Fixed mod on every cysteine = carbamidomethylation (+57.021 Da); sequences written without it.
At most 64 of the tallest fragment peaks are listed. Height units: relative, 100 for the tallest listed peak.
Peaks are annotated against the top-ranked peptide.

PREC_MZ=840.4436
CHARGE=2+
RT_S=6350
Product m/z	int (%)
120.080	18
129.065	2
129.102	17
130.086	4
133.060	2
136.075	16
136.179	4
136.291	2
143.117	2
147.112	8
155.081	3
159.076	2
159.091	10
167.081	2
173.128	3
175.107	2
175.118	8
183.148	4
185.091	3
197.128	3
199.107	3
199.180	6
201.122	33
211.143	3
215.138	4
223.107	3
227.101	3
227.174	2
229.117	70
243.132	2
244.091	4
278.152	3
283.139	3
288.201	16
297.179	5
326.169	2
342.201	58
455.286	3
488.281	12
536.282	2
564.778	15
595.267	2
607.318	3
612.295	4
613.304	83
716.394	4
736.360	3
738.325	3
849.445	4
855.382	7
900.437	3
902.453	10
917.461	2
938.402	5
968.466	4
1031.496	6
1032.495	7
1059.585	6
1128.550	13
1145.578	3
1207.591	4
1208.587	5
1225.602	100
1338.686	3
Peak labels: y11 (1225.602), y11^2+ (613.304), b2 (229.117), b3 (342.201), a2 (201.122), y2 (288.201), y10^2+ (564.778), y10 (1128.550), y4 (488.281), y8 (902.453), y1 (175.118), y9 isotope (1032.495), y9 (1031.496), int(IL-28) (199.180), y11-18 isotope (1208.587), y11-18 (1207.591), int(EL-28) (215.138), int(IP-28) (183.148), y6 (716.394), b4 (455.286), int(PE-28) (199.107), int(PE) (227.101), y12 (1338.686), int(IP) (211.143), int(IL) (227.174), int(EL) (243.132)
What it could be: {"DILIPPEGELDAELR": "confident, 99%"}
Molecular formula: C74H122N18O26
Calculated mass: 1678.8778 Da
Error: -3.0 ppm
Matched intensity: 73%
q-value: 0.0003
From protein: Titin (Ttn, A2ASS6)
Position in protein: 21475-21489
Neutral mass: 1678.873 Da
Residues whose order the peaks leave open: D1-I2, G8-E9, L10-D11, A12-E13

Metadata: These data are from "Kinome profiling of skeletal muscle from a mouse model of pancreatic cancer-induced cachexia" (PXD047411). Taxon: Mus musculus. Conditions of this sample: strain: C57BL/6J; material: quadriceps muscle; extract: multiplexed kinase inhibitor bead enrichment. Proteins were subjected to digestion with trypsin. The instrument was Q Exactive HF, and the fragmentation method was HCD.